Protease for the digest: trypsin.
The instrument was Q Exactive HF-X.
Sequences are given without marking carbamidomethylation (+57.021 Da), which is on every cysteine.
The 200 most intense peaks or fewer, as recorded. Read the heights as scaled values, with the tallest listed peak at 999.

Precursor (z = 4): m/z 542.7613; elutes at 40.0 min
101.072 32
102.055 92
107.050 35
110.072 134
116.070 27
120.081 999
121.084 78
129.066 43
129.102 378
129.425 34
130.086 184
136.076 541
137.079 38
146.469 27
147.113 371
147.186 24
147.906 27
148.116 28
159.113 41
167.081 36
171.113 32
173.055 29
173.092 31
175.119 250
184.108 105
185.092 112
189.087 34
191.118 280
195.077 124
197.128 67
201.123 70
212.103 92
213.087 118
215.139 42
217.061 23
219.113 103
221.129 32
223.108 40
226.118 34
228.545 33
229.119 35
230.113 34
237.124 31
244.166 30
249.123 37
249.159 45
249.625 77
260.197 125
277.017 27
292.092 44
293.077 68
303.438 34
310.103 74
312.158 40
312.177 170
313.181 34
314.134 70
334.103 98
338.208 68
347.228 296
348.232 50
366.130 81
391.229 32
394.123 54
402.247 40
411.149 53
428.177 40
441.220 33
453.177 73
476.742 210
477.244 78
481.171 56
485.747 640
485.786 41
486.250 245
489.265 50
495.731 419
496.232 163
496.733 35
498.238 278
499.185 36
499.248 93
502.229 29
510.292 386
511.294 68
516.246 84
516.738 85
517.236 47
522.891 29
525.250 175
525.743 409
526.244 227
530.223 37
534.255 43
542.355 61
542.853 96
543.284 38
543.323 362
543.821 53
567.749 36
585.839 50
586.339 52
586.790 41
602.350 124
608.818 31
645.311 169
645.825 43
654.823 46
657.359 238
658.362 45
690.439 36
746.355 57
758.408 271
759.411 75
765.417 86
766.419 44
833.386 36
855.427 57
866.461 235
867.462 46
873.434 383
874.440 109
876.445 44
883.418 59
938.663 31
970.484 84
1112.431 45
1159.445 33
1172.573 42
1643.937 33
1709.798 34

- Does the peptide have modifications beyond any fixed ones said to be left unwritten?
  Yes (cyclisation to pyroglutamate on the N-terminus).

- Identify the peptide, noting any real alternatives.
  [Gln->pyro-Glu]-QLLYKHFDGSYSTFGEHR
Confidence: near certain, 99%

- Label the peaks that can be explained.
  175.119 = y1 | 312.177 = y2 | 441.220 = y3 | 498.238 = y4 | 249.625 = y4++ | 645.311 = y5 | 746.355 = y6 | 833.386 = y7 | 338.208 = b3 | 1172.573 = b10 | 586.790 = b10++ | 1709.798 = b15-H2O | 197.128 = a2 | 101.072 = imm Q | 102.055 = imm E | 110.072 = imm H | 120.081 = imm F | 136.076 = imm Y | 121.084 = imm F M+1 | 137.079 = imm Y M+1 | 313.181 = y2 M+1

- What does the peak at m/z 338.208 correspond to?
  The peak at m/z 338.208 belongs to b3, i.e. the first 3 residues (QLL), charge 1+.

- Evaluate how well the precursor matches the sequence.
  The error is +1.7 ppm, given a calculated m/z of 542.7604.

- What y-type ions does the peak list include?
  y1, y2, y3, y4, y5, y6 and y7.

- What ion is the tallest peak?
  The ion imm F accounts for m/z 120.081: the immonium ion of phenylalanine.